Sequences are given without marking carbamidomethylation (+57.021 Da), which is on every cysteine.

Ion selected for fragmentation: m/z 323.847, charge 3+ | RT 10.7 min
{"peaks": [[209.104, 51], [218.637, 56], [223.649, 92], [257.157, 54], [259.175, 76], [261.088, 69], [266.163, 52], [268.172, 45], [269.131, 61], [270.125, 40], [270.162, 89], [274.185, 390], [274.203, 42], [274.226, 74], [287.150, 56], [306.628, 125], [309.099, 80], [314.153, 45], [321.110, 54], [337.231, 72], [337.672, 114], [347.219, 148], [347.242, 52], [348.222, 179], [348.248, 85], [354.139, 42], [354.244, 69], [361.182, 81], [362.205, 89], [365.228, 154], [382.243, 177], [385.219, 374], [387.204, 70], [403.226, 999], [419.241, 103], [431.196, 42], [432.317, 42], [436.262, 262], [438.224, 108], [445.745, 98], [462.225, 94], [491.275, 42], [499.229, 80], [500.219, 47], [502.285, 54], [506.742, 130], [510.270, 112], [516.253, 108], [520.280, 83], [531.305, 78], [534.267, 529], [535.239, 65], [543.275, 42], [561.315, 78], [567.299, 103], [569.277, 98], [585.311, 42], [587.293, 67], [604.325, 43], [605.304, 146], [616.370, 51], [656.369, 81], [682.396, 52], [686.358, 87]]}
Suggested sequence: HKVAMEVR (firm, 99%)
Modifications: none
Formula: C41H72N14O11S
Share of listed intensity explained: 53%
Bonds covered: 5 of 7
Observed mass: 968.519 Da
Order not fixed by the main ion series: H1-K2, V7-R8
Interpreted peaks: y2+ = 274.19, y3+ = 403.23, y4+ = 534.27, y5+ = 605.30, b2+ = 266.16, b3+ = 365.23, b4+ = 436.26, b4++ = 218.64, b5+ = 567.30, y2-NH3+ = 257.16, y3-H2O+ = 385.22, y4-H2O+ = 516.25, y5-H2O+ = 587.29, y6-H2O+ = 686.36, b3-H2O+ = 347.22, b4-NH3+ = 419.24, a3+ = 337.23, internal-ME = 261.09, internal-VAME = 431.20

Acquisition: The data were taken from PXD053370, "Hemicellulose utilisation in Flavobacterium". Source organism: Flavobacterium sp. F52. Sample details: material: whole cells; medium: minimal A medium with glucose. Digestion of the proteins employed trypsin. Spectrometer: Orbitrap Fusion.